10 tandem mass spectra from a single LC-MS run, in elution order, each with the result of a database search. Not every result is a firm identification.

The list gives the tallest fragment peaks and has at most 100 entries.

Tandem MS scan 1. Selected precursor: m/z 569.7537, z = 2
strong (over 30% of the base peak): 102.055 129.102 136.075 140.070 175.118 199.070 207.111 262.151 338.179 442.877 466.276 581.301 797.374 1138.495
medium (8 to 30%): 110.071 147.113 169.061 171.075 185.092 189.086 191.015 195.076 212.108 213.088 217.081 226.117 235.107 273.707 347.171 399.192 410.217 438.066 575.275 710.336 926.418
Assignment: not identified

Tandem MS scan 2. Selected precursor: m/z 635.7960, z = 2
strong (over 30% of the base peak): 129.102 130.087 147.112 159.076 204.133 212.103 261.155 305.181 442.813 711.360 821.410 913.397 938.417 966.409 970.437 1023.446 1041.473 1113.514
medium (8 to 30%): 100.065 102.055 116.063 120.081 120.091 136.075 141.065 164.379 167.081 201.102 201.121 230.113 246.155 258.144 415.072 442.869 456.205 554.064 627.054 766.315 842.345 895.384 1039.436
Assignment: unknown

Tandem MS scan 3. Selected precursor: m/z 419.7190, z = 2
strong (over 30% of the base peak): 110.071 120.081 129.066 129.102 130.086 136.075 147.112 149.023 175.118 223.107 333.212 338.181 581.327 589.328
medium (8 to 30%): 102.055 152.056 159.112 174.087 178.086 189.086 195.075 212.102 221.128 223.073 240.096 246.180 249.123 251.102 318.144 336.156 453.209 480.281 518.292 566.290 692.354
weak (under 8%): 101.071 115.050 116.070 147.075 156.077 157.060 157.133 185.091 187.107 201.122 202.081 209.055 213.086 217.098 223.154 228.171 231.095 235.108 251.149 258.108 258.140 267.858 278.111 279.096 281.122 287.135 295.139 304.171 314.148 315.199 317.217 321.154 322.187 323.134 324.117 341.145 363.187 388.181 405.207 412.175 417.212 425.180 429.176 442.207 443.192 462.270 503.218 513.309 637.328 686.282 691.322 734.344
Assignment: EQTFSVK (0.90)
PTMs: none
Precursor error: +0.3 ppm
Fragment assignments:
147.112  y1
246.180  y2
333.212  y3
480.281  y4
581.327  y5
258.108  b2
129.102  y1-H2O
130.086  y1-NH3
228.171  y2-H2O
315.199  y3-H2O
462.270  y4-H2O
692.354  y6-NH3
240.096  b2-H2O
341.145  b3-H2O
102.055  a1
318.144  int(TFS-H2O)
336.156  int(TFS)
101.071  imm Q
120.081  imm F

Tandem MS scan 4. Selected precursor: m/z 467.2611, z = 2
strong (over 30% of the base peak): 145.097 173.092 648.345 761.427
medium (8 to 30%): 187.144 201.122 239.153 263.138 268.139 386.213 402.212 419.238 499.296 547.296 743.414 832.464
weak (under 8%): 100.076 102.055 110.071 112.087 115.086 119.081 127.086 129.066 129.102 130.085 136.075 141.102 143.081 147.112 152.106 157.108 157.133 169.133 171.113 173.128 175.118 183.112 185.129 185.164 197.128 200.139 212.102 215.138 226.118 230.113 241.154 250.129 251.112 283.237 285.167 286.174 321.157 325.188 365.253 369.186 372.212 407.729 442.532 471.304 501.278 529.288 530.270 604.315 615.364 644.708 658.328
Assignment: unassigned

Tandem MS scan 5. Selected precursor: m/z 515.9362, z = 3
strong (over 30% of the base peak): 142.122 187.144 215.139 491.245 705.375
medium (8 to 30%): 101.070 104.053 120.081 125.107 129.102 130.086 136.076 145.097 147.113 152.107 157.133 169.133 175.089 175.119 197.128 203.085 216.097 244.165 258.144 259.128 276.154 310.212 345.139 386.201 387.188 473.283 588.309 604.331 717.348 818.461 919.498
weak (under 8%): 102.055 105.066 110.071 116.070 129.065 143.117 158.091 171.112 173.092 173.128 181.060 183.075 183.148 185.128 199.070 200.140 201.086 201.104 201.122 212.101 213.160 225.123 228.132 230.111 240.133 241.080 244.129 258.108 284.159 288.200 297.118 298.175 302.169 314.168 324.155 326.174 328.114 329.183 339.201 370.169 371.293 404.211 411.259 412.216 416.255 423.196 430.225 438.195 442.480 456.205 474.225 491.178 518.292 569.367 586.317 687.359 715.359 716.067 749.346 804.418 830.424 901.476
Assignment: unknown
Part of the spectrum fits: LTITISQEK (2+, m/z 516.80): y1 147.113, b2 215.139, y2 276.154, y3 404.211, y4 491.245, y5 604.331, y6 705.375, y7 818.461

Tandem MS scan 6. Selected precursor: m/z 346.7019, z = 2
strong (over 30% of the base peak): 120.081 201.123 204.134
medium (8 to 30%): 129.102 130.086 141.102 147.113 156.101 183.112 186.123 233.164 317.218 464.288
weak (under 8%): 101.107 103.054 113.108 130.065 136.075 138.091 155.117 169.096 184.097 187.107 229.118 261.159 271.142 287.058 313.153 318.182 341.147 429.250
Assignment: none found

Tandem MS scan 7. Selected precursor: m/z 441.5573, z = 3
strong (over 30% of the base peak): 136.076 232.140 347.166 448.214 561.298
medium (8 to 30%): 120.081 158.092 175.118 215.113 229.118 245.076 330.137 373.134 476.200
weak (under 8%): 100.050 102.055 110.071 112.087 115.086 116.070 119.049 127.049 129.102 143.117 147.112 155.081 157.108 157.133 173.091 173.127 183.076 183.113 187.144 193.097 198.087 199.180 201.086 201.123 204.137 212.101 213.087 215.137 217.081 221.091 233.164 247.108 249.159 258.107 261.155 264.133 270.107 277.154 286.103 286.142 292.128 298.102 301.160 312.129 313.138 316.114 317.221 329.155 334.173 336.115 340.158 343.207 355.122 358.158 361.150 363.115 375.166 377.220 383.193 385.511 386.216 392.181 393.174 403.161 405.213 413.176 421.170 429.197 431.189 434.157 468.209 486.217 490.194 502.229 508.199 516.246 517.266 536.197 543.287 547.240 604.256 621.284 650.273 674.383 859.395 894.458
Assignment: no peptide assigned

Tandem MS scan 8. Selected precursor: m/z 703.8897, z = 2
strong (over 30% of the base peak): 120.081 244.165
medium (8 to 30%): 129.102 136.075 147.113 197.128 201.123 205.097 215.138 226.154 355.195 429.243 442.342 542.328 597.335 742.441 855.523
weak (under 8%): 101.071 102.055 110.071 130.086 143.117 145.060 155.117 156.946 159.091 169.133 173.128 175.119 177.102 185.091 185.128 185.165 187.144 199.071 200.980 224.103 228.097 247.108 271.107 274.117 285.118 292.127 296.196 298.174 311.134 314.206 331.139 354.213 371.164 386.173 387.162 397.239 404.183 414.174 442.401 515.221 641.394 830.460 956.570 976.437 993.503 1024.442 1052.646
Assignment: no confident match

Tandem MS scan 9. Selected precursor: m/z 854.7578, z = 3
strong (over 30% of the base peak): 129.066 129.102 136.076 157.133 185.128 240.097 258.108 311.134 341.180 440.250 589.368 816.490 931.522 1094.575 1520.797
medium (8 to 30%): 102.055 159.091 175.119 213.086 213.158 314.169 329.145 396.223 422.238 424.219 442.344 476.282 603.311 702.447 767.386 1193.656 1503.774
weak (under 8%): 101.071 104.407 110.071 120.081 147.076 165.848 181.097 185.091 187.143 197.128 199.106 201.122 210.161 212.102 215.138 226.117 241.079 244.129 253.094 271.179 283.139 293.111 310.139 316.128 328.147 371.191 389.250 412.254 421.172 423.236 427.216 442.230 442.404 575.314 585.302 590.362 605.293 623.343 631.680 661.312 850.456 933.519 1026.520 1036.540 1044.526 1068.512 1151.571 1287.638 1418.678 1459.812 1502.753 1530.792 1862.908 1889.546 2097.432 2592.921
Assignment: not identified
Part of the spectrum fits: EQALYPDKVPTEVYDNLISTIR (3+, m/z 855.45): y1 175.119, b2 258.108, b3 329.145, y3 389.250, b4 442.230, y4 476.282, y5 589.368, b5 605.293, y6 702.447, y7 816.490, y8 931.522, y10 1193.656, y13 1520.797

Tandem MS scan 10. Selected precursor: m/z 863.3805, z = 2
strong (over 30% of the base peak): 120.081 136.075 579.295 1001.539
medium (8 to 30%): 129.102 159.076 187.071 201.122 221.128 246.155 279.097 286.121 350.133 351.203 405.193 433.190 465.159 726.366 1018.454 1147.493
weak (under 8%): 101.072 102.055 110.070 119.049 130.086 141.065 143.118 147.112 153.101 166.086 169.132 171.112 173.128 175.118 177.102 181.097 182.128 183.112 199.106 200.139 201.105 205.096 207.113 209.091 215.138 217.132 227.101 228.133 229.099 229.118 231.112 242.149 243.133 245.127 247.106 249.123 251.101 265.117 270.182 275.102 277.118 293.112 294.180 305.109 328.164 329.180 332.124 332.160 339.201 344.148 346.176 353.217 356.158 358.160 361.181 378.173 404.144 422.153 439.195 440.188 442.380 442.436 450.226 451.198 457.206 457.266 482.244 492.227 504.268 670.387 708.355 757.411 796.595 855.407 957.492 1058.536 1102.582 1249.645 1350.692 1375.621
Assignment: not identified
Part of the spectrum fits: DAYDIEYEFPMGFK (2+, m/z 862.88): y1 147.112, b2 187.071, y2 294.180, b3 350.133, y3 351.203, b4 465.159, y4 482.244, y5 579.295, y6 726.366, y7 855.407, y11 1375.621

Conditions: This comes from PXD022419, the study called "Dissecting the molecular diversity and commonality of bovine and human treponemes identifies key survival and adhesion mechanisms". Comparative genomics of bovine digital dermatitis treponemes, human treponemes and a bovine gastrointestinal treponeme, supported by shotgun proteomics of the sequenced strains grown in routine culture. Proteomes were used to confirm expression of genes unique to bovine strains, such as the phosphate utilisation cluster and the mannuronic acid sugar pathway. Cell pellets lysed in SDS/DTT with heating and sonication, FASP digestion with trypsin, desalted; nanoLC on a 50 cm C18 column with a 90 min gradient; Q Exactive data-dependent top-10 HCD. Recorded for this sample: material: cell pellet. Protease used: trypsin. Acquisition instrument: Q Exactive.